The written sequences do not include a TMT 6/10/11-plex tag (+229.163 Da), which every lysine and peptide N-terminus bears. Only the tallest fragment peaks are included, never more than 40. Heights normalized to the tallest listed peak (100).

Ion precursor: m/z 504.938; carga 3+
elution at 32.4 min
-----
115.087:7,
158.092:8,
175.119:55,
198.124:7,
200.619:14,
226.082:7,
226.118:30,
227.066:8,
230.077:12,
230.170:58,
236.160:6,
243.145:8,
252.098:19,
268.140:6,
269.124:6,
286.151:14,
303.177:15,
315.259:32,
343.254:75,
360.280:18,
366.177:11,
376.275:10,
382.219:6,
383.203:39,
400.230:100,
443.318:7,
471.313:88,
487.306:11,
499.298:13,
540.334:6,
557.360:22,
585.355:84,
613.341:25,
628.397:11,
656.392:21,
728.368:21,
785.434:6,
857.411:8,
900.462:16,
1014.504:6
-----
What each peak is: 175.12 is y1; 303.18 is y2; 400.23 is y3; 200.62 is y3(2+); 499.30 is y4; 613.34 is y5; 728.37 is y6; 857.41 is y7; 343.25 is b1; 471.31 is b2; 585.36 is b3; 656.39 is b4; 785.43 is b5; 900.46 is b6; 1014.50 is b7; 158.09 is y1-NH3; 286.15 is y2-NH3; 382.22 is y3-H2O; 383.20 is y3-NH3; 315.26 is a1; 443.32 is a2; 557.36 is a3; 628.40 is a4; 198.12 is internal PQ-CO; 226.12 is internal PQ; 230.08 is internal DN; 230.17 is whole tag
Shortlist:
1. IQNAEDNVPQR (confidence 0.99)
Modified residues: only the fixed ones; Calculated mass: 1511.7895 Da; Explained intensity: 87%; Bond coverage: 10 of 10; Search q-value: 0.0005; From protein: Seed biotin-containing protein sbp65 (KIW84_057597, A0A9D4X2N1); Location: 18-28; Protein's organism: Pisum sativum

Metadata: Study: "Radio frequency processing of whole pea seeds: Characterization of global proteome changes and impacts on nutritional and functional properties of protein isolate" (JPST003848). The sample was prepared from Lathyrus oleraceus subsp. oleraceus. The protease here was trypsin. Spectra from Q Exactive, fragmentation method HCD.